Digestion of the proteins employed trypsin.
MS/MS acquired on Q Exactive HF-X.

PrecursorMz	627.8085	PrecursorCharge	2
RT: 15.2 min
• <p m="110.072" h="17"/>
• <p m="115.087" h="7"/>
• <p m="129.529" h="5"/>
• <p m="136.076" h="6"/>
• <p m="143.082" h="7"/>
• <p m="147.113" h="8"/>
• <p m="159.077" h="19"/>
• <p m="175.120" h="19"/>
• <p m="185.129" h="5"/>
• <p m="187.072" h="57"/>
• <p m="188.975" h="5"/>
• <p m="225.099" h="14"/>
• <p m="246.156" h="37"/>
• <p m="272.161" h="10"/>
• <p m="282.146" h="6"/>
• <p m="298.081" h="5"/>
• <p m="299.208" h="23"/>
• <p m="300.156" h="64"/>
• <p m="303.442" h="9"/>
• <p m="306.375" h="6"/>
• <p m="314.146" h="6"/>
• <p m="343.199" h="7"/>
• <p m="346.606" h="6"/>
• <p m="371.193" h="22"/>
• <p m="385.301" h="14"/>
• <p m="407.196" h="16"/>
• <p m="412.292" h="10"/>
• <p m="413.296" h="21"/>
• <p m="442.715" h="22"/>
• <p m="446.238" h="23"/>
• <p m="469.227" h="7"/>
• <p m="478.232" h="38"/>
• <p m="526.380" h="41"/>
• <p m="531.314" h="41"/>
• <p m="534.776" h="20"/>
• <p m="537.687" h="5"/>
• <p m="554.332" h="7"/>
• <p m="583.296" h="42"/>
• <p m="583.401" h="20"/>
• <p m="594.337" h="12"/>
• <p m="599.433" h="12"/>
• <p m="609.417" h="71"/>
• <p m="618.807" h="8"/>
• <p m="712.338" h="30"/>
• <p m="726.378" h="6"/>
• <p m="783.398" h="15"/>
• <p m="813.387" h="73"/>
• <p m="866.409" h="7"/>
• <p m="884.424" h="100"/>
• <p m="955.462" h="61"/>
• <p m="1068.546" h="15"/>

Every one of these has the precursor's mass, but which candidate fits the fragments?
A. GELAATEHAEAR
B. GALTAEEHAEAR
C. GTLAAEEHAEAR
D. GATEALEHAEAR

GELAATEHAEAR, option A. Matches (b and y ions) = 16 for A, 6 for B, 8 for C and 5 for D.

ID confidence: 99%
Ion assignments: H immonium at 110.072, int AA-28 at 115.087, int AA at 143.082, a2 at 159.077, y1 at 175.120, int LA at 185.129, b2 at 187.072, y2 at 246.156, a3 at 272.161, b3-18 at 282.146, b3 at 300.156, a4 at 343.199, b4 at 371.193, y7(2+) at 407.196, y8(2+) at 442.715, y4 at 446.238, y9-18(2+) at 469.227, y9(2+) at 478.232, y10(2+) at 534.776, y5 at 583.296, precursor-18(2+) at 618.807, y6 at 712.338, y7 at 813.387, y8-18 at 866.409, y8 at 884.424, y9 at 955.462, y10 at 1068.546